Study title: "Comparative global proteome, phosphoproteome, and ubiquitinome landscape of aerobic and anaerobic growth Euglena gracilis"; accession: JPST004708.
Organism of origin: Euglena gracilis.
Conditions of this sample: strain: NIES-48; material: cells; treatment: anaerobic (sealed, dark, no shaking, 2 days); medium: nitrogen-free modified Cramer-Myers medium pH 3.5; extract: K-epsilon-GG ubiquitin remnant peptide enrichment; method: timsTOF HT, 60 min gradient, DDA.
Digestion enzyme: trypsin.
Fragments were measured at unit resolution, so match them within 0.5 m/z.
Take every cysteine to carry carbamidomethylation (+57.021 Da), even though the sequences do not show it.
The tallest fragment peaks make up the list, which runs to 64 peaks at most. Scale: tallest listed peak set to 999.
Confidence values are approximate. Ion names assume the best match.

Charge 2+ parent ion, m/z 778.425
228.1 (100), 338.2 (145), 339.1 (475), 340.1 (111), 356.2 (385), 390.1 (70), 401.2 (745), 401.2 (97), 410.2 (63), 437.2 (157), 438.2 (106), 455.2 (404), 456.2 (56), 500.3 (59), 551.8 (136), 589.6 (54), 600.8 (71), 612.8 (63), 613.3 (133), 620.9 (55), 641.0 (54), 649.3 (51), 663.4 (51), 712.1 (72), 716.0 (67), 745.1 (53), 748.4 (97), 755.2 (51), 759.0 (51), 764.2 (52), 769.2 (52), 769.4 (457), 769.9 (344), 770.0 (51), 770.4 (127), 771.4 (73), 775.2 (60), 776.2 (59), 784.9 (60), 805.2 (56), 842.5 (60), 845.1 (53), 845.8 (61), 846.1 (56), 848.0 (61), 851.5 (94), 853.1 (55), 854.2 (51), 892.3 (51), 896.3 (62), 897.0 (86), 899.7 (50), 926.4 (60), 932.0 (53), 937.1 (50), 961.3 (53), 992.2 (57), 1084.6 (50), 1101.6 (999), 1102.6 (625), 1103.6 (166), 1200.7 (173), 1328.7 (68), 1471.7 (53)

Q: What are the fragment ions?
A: 228.1 b2, 338.2 b3-H2O, 339.1 b3-NH3, 356.2 b3, 401.2 y3, 437.2 b4-H2O, 455.2 b4, 456.2 b4 isotope, 500.3 y4, 551.8 y9(2+), 600.8 y10(2+), 613.3 y5, 769.4 precursor-H2O(2+), 926.4 b8-NH3, 1084.6 y9-NH3, 1101.6 y9, 1102.6 y9 isotope, 1200.7 y10, 1328.7 y11

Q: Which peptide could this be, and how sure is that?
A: {"QVQVPYEVLVPER": 0.99}

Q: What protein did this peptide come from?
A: Cytoskeletal protein (Q39720), residues 252 to 264.

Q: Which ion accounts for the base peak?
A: It is y9 at m/z 1101.6: the last 9 residues (PYEVLVPER), charge 1+.